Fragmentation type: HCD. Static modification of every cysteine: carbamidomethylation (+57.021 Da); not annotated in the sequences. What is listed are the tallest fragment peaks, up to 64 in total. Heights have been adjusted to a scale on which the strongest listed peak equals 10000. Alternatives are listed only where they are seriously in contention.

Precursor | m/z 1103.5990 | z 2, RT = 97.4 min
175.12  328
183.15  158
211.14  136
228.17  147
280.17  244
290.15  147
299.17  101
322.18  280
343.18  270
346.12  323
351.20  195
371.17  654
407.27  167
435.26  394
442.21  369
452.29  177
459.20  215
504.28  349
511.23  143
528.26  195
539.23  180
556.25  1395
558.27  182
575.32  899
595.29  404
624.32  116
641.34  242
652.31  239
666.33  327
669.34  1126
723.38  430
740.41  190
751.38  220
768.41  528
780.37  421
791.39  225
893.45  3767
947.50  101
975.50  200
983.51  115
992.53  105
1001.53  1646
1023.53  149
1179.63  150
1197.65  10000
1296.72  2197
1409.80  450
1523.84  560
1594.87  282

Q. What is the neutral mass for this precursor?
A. The value is 2205.183 Da, the product of (m/z − 1.00728) and 2.

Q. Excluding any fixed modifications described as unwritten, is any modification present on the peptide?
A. Yes. Reportable: deamidation on N15.

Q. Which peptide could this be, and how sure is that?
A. QIPLCANLVPVPITN(deam)ATLDR
Estimated confidence: very high

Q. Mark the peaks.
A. 175.12 is y1; 183.15 is int. IP-CO; 211.14 is int. IP; 290.15 is y2; 299.17 is int. ANL; 322.18 is b3-NH3; 346.12 is int. CAN; 371.17 is int. PLC; 407.27 is int. PVPI; 435.26 is b4-NH3; 442.21 is int. PLCA; 452.29 is b4; 459.20 is int. LCAN; 504.28 is y4; 556.25 is int. PLCAN; 575.32 is y5; 595.29 is b5-NH3; 666.33 is b6-NH3; 669.34 is int. PLCANL; 780.37 is b7-NH3; 791.39 is y7; 893.45 is b8-NH3; 983.51 is y9-H2O; 992.53 is b9-NH3; 1001.53 is y9; 1179.63 is y11-H2O; 1197.65 is y11; 1296.72 is y12; 1409.80 is y13; 1523.84 is y14; 1594.87 is y15

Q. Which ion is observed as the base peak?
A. m/z 1197.65 = y11; the last 11 residues (PVPITNATLDR), charge 1+.

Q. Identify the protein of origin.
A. Alpha-1-acid glycoprotein 2 (ORM2, P19652), residues 19 to 38 (not unique: other genes encoding it, 1).

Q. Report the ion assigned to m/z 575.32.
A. m/z 575.32 is due to y5, that is, the last 5 residues (ATLDR), charge 1+.